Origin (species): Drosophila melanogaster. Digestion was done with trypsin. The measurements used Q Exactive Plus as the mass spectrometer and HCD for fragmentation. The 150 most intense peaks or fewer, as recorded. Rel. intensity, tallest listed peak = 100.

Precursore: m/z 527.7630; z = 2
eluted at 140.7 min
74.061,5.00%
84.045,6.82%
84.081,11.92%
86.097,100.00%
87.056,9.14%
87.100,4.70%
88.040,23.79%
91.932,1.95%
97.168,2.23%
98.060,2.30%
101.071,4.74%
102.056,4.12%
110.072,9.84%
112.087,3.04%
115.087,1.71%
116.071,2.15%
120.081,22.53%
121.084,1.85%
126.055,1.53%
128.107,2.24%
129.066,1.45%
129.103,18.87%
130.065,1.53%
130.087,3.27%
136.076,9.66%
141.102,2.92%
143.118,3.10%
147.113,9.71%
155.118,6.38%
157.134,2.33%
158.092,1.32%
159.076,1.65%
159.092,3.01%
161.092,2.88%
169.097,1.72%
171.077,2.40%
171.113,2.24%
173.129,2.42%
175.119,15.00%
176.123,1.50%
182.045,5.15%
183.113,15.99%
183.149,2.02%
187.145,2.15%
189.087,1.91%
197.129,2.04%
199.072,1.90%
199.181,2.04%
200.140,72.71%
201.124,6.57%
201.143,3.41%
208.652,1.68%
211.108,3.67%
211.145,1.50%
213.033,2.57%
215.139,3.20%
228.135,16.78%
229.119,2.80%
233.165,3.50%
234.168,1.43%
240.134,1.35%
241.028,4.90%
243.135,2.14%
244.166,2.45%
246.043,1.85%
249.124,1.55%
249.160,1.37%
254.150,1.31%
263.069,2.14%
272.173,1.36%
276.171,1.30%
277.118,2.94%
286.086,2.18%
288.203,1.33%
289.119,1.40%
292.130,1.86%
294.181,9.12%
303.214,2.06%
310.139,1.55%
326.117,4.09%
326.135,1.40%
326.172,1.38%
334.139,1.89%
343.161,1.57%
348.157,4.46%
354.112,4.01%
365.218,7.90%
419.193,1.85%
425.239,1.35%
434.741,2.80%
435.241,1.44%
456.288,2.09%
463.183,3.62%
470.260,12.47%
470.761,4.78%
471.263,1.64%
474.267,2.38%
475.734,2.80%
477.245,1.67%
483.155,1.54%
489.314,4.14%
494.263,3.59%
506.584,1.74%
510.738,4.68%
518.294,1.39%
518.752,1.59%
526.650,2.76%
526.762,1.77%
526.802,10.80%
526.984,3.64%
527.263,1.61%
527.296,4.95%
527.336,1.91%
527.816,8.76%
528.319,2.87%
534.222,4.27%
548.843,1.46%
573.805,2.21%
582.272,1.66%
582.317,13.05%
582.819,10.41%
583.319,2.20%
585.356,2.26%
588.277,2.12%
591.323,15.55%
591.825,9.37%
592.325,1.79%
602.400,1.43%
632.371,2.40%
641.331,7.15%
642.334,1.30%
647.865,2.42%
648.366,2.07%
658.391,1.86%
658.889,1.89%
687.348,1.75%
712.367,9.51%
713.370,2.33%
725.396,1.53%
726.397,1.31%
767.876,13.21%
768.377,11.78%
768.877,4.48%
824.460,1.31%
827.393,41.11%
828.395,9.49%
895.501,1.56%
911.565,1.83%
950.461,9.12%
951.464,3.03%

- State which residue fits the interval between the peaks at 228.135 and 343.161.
  That is a gap of 115.026, so it matches aspartate (D) (residue mass 115.027).

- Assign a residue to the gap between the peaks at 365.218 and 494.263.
  Gap 129.045: glutamate (E), residue mass 129.043.

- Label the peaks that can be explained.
  y1 +K 147.113, y2 +F 294.181, y3 +A 365.218, y4 +E 494.263, y5 +F 641.331, y6 +A 712.367, y7 +D 827.393, b2 +NL 228.135, b3 +D 343.161, y1-H2O 129.103, y1-NH3 130.087, y2-H2O 276.171, b2-NH3 211.108, b3-NH3 326.135, a1 87.056, a2 200.140, internal LD-CO 201.124, internal LD 229.119, internal FE-CO 249.124, internal FE 277.118, internal DAF 334.139, internal AFE 348.157, internal AFEA 419.193, internal DAFE 463.183, imm(E-H2O) 84.045, imm(K-NH3) 84.081, imm(L/I) 86.097, imm(D) 88.040, imm(E) 102.056, imm(F) 120.081, imm(L/I) isotope 87.100, imm(F) isotope 121.084, a2 isotope 201.143, y5 isotope 642.334, y6 isotope 713.370, y7 isotope 828.395

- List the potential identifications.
  NLDAFEAFK
ID confidence: 99%

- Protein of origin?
  Glutamate synthase [NADH] (Glts, M9NFH8), residues 906 to 914.

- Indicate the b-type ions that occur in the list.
  b2 and b3.

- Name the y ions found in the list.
  y1, y2, y3, y4, y5, y6 and y7.